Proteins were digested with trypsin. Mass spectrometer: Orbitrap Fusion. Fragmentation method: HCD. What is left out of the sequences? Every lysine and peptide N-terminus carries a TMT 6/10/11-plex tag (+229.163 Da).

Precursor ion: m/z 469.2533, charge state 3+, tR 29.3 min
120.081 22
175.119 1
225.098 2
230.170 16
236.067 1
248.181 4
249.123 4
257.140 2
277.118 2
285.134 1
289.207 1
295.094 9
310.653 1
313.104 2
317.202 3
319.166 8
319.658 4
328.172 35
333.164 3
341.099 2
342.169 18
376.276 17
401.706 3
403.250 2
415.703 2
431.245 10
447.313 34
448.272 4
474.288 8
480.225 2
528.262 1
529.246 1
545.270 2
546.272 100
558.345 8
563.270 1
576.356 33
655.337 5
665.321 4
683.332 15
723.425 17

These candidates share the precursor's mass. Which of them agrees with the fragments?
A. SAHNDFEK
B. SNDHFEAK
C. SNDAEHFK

Answer B: SNDHFEAK. Count the b and y ions that match: 3 for A, 11 for B and 5 for C.

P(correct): 0.99
Annotated peaks:
| m/z | ion |
|---|---|
| 120.081 | F immonium |
| 230.170 | tag ion |
| 249.123 | int(FE-CO) |
| 257.140 | int(HF-CO) |
| 277.118 | int(FE) |
| 285.134 | int(HF) |
| 289.207 | a1 |
| 317.202 | b1 |
| 333.164 | b4-H2O^2+ |
| 342.169 | b4^2+ |
| 376.276 | y1 |
| 403.250 | a2 |
| 415.703 | b5^2+ |
| 431.245 | b2 |
| 447.313 | y2 |
| 480.225 | b6^2+ |
| 528.262 | b3-H2O |
| 529.246 | b3-NH3 |
| 546.272 | b3 |
| 558.345 | y3-H2O |
| 576.356 | y3 |
| 655.337 | a4 |
| 665.321 | b4-H2O |
| 683.332 | b4 |
| 723.425 | y4 |